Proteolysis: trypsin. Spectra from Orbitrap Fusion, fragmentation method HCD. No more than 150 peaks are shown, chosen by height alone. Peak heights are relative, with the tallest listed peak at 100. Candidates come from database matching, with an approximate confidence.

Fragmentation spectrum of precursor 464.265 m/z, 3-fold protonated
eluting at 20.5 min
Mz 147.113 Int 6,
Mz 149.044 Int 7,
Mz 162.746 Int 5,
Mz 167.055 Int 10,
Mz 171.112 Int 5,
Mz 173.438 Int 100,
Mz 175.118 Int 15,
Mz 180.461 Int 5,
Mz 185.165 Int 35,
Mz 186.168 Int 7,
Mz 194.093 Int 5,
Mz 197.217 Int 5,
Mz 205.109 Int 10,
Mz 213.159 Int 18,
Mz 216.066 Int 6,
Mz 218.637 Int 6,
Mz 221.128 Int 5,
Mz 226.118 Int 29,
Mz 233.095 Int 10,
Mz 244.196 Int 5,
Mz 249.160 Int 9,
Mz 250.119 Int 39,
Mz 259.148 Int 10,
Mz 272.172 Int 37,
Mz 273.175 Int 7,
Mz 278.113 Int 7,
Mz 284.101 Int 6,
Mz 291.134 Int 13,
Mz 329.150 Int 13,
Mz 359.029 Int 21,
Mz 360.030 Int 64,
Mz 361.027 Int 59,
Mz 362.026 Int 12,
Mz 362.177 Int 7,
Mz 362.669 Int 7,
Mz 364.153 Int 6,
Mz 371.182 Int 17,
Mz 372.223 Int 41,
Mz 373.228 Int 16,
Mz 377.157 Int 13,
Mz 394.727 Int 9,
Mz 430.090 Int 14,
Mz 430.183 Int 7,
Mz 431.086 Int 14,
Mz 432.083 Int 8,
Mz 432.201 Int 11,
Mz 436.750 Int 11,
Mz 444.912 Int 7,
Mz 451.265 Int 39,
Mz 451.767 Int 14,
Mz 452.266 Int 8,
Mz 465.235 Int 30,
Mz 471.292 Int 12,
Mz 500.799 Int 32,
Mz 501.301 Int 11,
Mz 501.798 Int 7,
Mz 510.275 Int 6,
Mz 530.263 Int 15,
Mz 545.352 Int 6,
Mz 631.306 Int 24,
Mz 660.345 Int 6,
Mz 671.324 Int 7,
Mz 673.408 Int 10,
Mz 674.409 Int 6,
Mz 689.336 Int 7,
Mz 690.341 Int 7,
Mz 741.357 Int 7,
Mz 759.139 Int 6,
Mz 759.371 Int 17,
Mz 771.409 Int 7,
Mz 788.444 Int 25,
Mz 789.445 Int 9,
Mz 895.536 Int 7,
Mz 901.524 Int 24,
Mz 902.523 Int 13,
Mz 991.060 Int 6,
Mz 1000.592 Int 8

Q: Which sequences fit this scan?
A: NYIVLDQNKRK
Match confidence: 0.99

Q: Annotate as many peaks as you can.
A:
147.113 → y(1)
250.119 → a(2)
278.113 → b(2)
394.727 → y(6)++
451.265 → y(7)++
451.767 → y(7)++ 13C
452.266 → y(7)++ 13C2
500.799 → y(8)++
501.301 → y(8)++ 13C
501.798 → y(8)++ 13C2
545.352 → y(4)
673.408 → y(5)
674.409 → y(5) 13C
771.409 → y(6)-NH3
788.444 → y(6)
789.445 → y(6) 13C
901.524 → y(7)
902.523 → y(7) 13C
1000.592 → y(8)
Looks chimeric with: M[Oxidation]RQIGSVEVPQK [z=3] - y(3) 372.223, b(3) 432.201, y(4) 471.292, b(6) 689.336